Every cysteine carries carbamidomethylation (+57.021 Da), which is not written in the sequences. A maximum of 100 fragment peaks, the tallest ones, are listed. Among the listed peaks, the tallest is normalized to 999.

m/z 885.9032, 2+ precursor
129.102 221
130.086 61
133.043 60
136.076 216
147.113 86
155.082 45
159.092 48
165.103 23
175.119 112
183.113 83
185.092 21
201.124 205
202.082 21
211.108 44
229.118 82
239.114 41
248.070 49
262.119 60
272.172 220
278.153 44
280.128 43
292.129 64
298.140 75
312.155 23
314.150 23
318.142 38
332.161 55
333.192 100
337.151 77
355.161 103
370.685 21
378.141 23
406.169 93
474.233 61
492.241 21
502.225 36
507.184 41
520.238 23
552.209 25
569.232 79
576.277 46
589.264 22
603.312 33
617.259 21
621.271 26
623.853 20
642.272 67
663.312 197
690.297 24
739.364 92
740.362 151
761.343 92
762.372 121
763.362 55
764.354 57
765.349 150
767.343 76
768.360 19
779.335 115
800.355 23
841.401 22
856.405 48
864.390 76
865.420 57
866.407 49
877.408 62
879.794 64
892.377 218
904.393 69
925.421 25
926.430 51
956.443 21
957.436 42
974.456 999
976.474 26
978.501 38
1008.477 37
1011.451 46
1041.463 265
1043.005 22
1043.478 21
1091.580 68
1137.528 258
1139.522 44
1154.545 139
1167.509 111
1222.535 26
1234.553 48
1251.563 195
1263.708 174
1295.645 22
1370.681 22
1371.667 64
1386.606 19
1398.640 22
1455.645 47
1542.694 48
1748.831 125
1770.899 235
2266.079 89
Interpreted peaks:
- y1-H2O, 129.102
- y1-NH3, 130.086
- imm. Y, 136.076
- y1, 147.113
- imm. W, 159.092
- a2, 201.124
- internal SN, 202.082
- b2-H2O, 211.108
- b2, 229.118
- internal FN, 262.119
- internal SGF, 292.129
- b3-H2O, 298.140
- internal PDV, 312.155
- y2, 333.192
- b4-H2O, 355.161
- internal SGFN, 406.169
- a5, 492.241
- b5-H2O, 502.225
- b5, 520.238
- y4, 576.277
- b6-NH3, 617.259
- internal PDVSNE, 642.272
- y5, 663.312
- y6, 762.372
- b7-H2O, 779.335
- y7, 877.408
- y8-H2O, 956.443
- y8-NH3, 957.436
- y8, 974.456
- y9, 1137.528
- y10-NH3, 1234.553
- y10, 1251.563
- y11, 1398.640
- y12, 1455.645
- y13, 1542.694
Assignment: EVSGFNYPDVSNEWK
P(correct): 0.99
PTMs: none
Chemical formula: C80H111N19O27
Theoretical neutral mass: 1769.7897 Da
Precursor error: +1.2 ppm
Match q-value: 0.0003
Protein's organism: Nematostella vectensis
Precursor neutral mass: 1769.792 Da
Order taken from the database: E1-V2, N12-E13

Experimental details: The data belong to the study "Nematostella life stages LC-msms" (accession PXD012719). Taxon: Nematostella vectensis. The peptides come from proteins digested with trypsin. Recorded on Q Exactive. Charge deconvolution was applied to those fragments whose charge was readable.